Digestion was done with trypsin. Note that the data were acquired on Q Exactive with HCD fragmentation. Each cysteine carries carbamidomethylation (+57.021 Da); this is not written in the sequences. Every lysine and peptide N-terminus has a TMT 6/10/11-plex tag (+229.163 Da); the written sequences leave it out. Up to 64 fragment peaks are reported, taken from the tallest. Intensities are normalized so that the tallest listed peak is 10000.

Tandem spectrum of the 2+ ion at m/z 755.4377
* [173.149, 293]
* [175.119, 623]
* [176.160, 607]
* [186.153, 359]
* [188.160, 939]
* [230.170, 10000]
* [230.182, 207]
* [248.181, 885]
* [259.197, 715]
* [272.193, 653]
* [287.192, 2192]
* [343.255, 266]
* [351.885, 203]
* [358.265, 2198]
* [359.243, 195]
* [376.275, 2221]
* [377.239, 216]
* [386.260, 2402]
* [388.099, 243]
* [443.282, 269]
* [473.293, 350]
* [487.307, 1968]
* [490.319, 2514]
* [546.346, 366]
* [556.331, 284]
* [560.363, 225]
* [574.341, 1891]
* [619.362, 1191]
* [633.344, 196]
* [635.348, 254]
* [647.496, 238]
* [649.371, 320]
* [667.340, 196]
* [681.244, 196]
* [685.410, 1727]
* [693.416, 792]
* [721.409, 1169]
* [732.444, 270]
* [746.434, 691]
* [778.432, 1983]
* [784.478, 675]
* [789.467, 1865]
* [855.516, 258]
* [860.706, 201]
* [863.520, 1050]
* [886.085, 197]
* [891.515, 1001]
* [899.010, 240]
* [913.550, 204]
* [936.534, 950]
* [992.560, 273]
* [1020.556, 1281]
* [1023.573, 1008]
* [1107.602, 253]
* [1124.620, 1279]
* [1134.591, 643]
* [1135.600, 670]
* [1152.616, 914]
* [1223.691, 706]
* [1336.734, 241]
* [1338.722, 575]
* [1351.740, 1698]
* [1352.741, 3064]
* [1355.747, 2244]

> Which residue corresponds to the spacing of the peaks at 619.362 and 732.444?
The residue matching the gap of 113.082 is leucine or isoleucine (L/I), residue mass 113.084.

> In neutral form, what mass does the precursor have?
1508.861 Da, from (m/z − 1.00728) × 2.

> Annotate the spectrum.
y1 +K: 376.28
y2 +N: 490.32
y3 +E: 619.36
y4 +L: 732.44
y5 +G: 789.47
y6 +F: 936.53
y7 +S: 1023.57
y8 +T: 1124.62
y9 +V: 1223.69
b1 +G: 287.19
b2 +V: 386.26
b3 +T: 487.31
b4 +S: 574.34
b5 +F: 721.41
b6 +G: 778.43
b7 +L: 891.52
b8 +E: 1020.56
b9 +N: 1134.59
y2-NH3: 473.29
b4-H2O: 556.33
a1: 259.20
a2: 358.27
a4: 546.35
a5: 693.42
a7: 863.52
a8: 992.56
p-H2O++: 746.43
tag ion: 230.17
b9 M+1: 1135.60

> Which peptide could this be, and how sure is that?
- GVTSFGLENK	99%

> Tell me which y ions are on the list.
y1, y2, y3, y4, y5, y6, y7, y8 and y9.

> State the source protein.
Granzyme A (GZMA, P12544), residues 224 to 233.

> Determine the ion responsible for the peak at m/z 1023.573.
Peak at m/z 1023.573, assigned y7: the last 7 residues (SFGLENK), charge 1+.

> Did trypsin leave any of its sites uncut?
None present.